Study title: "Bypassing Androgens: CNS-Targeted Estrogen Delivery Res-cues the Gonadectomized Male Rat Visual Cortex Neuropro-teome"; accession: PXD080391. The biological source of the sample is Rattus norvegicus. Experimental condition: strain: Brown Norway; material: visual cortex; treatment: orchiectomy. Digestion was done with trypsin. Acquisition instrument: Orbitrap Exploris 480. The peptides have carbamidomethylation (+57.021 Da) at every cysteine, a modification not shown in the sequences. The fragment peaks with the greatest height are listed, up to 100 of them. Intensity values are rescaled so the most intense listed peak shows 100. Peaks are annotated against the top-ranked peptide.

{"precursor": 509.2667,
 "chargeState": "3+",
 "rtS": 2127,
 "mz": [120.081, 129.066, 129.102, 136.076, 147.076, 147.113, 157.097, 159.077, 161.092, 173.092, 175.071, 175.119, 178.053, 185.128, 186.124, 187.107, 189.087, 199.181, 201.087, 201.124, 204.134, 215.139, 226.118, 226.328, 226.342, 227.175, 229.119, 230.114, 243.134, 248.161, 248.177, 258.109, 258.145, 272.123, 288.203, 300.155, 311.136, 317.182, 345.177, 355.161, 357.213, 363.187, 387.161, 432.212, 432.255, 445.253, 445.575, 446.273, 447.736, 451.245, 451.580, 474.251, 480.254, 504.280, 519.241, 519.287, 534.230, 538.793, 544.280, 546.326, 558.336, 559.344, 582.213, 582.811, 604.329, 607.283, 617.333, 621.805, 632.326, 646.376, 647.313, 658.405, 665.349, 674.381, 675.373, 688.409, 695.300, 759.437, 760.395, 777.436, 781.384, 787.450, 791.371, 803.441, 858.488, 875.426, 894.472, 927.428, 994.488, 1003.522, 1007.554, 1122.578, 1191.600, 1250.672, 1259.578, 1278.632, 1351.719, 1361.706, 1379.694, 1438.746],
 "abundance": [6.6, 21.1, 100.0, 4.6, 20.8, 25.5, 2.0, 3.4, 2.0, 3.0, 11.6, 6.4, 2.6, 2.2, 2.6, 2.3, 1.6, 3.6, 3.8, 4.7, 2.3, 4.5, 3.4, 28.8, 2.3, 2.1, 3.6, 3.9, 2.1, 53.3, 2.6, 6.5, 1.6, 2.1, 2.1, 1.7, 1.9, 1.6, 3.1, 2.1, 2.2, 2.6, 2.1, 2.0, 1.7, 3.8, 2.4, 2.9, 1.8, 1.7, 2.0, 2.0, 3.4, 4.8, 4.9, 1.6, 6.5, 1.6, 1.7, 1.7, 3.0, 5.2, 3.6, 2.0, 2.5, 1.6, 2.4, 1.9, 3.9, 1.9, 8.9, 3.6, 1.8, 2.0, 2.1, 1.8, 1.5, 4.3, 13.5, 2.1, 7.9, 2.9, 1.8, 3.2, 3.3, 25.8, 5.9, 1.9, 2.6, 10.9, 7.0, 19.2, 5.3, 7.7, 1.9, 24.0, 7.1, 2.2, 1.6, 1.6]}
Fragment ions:
147.113  y1
248.161  y2
363.187  y3
781.384  y6
894.472  y7
447.736  y7²⁺
1007.554  y8
504.280  y8²⁺
1122.578  y9
1250.672  y10
1351.719  y11
451.245  y11³⁺
1438.746  y12
480.254  y12³⁺
175.071  b2
519.241  b5
632.326  b6
1278.632  b11
129.102  y1-H2O
345.177  y3-H2O
173.092  y3-H2O²⁺
617.333  y10-NH3²⁺
258.109  b3-H2O
147.076  a2
604.329  a6
317.182  STK internal
357.213  KDL internal
387.161  RDD internal
432.212  STKD internal
534.230  FRDD internal
120.081  imm(F)
451.580  y11³⁺ iso1
Hits:
  SSTKDLLFRDDTK 99%
Chemical formula: C65H108N18O24 | Precursor mass error: -0.1 ppm | Intensity explained: 56% | Measured neutral mass: 1524.778 Da | Residues the ladder does not order: F8-D10